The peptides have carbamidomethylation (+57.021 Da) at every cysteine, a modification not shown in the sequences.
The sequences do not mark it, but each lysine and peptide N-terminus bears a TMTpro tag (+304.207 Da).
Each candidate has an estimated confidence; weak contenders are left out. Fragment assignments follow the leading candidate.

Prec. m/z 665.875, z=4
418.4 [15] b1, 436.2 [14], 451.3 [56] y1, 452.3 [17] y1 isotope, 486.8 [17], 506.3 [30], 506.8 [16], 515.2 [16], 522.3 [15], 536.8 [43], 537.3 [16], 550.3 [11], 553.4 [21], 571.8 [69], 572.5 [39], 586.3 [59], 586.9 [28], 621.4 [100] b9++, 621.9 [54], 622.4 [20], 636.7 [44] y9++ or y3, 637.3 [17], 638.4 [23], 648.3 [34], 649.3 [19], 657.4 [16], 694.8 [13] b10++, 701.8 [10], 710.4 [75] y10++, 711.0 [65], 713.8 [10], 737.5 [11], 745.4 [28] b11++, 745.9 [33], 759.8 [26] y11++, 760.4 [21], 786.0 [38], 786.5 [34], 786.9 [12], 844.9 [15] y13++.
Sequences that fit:
  IPQEVTGLVFTVN[Deamidated]SFSGQK (prob. 0.55)
  IPQEVTGLVFTVNSFSGQ[Deamidated]K (prob. 0.35)
The site of the modification is ambiguous.
From protein: Tellurium resistance protein TerD (KY5_1814, A0A291Q5E9)

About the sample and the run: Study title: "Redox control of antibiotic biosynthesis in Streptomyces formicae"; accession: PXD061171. Derived from Streptomyces formicae. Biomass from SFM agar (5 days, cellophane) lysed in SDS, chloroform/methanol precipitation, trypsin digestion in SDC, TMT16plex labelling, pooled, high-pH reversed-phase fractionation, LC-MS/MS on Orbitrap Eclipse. Conditions of this sample: material: whole-cell biomass; medium: SFM agar; time: 5 days growth. For digestion, trypsin was used. How were the spectra acquired? On Orbitrap Eclipse, using CID. Fragment tolerance: 0.5 m/z.